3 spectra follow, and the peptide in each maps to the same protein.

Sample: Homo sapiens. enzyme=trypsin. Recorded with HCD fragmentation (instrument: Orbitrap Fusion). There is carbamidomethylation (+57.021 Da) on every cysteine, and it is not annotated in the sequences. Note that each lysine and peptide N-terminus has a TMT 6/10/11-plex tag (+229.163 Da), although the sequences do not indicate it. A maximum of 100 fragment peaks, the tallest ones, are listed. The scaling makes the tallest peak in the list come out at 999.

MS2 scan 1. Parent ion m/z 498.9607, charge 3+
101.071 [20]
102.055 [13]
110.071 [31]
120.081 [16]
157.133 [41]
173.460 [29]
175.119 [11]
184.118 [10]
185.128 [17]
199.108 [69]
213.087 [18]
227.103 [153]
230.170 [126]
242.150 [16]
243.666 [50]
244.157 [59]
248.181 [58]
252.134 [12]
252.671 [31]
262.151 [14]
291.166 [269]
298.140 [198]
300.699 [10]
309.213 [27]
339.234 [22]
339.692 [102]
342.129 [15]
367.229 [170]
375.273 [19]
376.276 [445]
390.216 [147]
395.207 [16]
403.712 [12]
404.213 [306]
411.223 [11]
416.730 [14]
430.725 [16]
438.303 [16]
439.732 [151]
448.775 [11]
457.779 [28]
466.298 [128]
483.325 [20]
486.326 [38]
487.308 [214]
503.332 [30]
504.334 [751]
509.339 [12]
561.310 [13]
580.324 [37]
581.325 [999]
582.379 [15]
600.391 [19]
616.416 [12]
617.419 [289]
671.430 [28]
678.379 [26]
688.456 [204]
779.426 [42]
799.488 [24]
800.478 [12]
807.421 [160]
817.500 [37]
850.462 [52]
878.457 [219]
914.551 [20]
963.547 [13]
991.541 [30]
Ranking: {"HVDPEALQK": 0.99}
Annotated peaks: b3 (581.33), y2 (504.33), y1 (376.28), b5++ (404.21), y3 (617.42), b3++ (291.17), b6 (878.46), y2-NH3 (487.31), y4 (688.46), int(PEA) (298.14), b1 (367.23), b5 (807.42), int(PE) (227.10), b6++ (439.73), b2 (466.30), intact tag (230.17), b4++ (339.69), int(PE-CO) (199.11), y2-NH3++ (244.16), a6 (850.46), a5 (779.43), int(AL-CO) (157.13), y2-H2O (486.33), y5 (817.50), H immonium (110.07), y2++ (252.67), b7 (991.54), y4-NH3 (671.43), y6++ (457.78), y3++ (309.21), b4 (678.38), y5-H2O (799.49), a1 (339.23), Q immonium (101.07), y6 (914.55), y3-NH3 (600.39), int(DP) (213.09), int(AL) (185.13), int(LQ) (242.15), b6-H2O++ (430.73), a2 (438.30), b5-H2O++ (395.21), int(DPE) (342.13), E immonium (102.06), a7 (963.55), y5-NH3 (800.48), int(PEAL) (411.22), y6-H2O++ (448.78), b1++ (184.12), y3-NH3++ (300.70)

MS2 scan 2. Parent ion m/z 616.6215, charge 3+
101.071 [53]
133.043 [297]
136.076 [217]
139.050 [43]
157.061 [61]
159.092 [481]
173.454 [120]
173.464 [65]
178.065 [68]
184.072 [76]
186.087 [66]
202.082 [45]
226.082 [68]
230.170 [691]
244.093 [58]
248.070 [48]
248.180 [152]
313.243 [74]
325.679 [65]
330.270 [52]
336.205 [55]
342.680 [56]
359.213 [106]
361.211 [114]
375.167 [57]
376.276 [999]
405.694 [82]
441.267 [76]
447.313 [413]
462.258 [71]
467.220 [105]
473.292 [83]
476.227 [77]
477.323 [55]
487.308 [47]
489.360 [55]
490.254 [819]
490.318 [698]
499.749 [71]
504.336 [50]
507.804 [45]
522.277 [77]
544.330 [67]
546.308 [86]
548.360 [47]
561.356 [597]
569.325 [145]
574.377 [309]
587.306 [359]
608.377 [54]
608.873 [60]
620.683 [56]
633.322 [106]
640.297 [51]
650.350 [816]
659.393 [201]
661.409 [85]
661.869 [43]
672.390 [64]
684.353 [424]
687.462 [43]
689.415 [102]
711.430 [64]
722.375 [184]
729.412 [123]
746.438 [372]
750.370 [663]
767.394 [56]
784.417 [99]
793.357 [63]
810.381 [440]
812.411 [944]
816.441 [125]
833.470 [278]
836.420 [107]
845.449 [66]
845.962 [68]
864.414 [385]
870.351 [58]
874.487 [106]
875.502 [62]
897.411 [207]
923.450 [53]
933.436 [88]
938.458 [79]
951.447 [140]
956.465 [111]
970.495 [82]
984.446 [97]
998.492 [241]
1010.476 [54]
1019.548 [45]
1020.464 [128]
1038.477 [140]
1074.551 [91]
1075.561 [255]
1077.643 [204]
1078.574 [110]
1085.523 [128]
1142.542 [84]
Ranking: {"MEPYNSSCCNK": 0.99}
Annotated peaks: y1 (376.28), b2 (490.25), y3 (650.35), y2 (490.32), intact tag (230.17), b4 (750.37), y4 (810.38), b5 (864.41), b3 (587.31), C(cam) immonium (133.04), Y immonium (136.08), y5 (897.41), a4 (722.38), b6 (951.45), b7 (1038.48), b7-H2O (1020.46), b1 (361.21), a5 (836.42), y3-NH3 (633.32), y6 (984.45), b6-H2O (933.44), y2-NH3 (473.29), y4++ (405.69), a2 (462.26), y3++ (325.68), y4-NH3 (793.36), int(PYN) (375.17), a7 (1010.48), a6 (923.45)

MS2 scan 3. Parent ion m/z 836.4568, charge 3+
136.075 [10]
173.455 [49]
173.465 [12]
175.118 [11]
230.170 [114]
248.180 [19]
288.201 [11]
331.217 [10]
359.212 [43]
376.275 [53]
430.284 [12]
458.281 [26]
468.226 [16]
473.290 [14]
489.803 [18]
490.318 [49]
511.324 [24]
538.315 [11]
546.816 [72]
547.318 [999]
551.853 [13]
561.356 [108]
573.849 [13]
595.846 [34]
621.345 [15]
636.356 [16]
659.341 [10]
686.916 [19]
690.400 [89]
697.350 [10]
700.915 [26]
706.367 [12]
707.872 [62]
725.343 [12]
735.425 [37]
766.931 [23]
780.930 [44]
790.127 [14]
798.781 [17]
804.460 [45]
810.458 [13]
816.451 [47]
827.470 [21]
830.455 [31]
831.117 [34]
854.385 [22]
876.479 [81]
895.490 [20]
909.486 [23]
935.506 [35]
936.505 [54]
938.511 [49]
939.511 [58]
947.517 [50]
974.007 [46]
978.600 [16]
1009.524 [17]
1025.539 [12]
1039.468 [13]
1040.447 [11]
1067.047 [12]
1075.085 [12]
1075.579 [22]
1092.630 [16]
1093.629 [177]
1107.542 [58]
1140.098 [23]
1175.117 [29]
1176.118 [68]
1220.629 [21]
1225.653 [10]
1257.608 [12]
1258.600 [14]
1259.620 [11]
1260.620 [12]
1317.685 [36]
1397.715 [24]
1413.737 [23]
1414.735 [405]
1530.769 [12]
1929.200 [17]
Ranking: {"EVYKDPPLCAWEANK": 0.99}
Annotated peaks: b5++ (547.32), y10 (1414.74), b5 (1093.63), intact tag (230.17), y3 (561.36), y4 (690.40), y5 (876.48), y10++ (707.87), y7 (1107.54), y1 (376.28), y6 (947.52), y2 (490.32), b10++ (816.45), b12++ (974.01), b9++ (780.93), b1 (359.21), int(VYKD) (735.43), y9 (1317.69), y12-NH3++ (935.51), b6++ (595.85), parent-H2O+++ (830.46), b2 (458.28), b8++ (700.92), y10-NH3 (1397.72), b11++ (909.49), y14++ 13C (1075.58), y8 (1220.63), b4++ (489.80), b13++ (1009.52), int(YKD) (636.36), b4 (978.60), int(PPLC) (468.23), b3 (621.35), y2-NH3 (473.29), int(PPLCAW) (725.34), y14++ (1075.09), y13++ (1025.54), a2 (430.28), b5-H2O++ (538.32), y9++ (659.34), a1 (331.22), Y immonium (136.08)

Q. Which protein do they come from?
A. Sperm microtubule inner protein 6 (SPMIP6, Q8NCR6).

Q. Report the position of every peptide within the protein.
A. EVYKDPPLCAWEANK (27-41), HVDPEALQK (54-62), MEPYNSSCCNK (112-122).

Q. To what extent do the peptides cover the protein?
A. The coverage comes to 35 of 262 residues, or 13%.